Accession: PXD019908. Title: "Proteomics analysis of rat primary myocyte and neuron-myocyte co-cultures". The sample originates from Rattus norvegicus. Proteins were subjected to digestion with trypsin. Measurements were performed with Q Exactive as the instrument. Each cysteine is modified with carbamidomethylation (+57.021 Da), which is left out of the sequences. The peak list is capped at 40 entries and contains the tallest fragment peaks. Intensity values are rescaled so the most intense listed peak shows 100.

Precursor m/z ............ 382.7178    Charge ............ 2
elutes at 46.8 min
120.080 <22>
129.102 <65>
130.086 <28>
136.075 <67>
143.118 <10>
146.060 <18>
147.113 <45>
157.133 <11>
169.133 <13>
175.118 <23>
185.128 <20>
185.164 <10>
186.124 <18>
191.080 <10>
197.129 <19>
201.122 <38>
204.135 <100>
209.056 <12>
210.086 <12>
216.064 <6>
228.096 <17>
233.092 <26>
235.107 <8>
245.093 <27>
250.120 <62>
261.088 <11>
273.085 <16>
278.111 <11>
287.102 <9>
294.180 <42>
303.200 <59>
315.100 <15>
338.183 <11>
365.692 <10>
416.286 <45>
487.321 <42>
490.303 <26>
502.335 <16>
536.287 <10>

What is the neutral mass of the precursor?
763.421 Da, obtained as 2 × (m/z − 1.00728).

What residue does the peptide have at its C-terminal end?
Lysine (K).

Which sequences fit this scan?
NYALVGK
Conf.: firm

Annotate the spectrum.
204.135 -> y2, 136.075 -> imm Y, 129.102 -> y1-H2O, 250.120 -> a2, 303.200 -> y3, 147.113 -> y1, 416.286 -> y4, 487.321 -> y5, 130.086 -> y1-NH3, 185.128 -> internal-AL, 186.124 -> y2-H2O, 157.133 -> internal-AL-CO, 278.111 -> b2, 261.088 -> b2-NH3, 235.107 -> internal-YA

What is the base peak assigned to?
Peak at m/z 204.135, assigned y2: the last 2 residues (GK), charge 1+.

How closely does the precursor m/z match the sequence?
The calculated m/z is 382.7187, so the error is -2.3 ppm.

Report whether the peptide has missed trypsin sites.
No site was missed.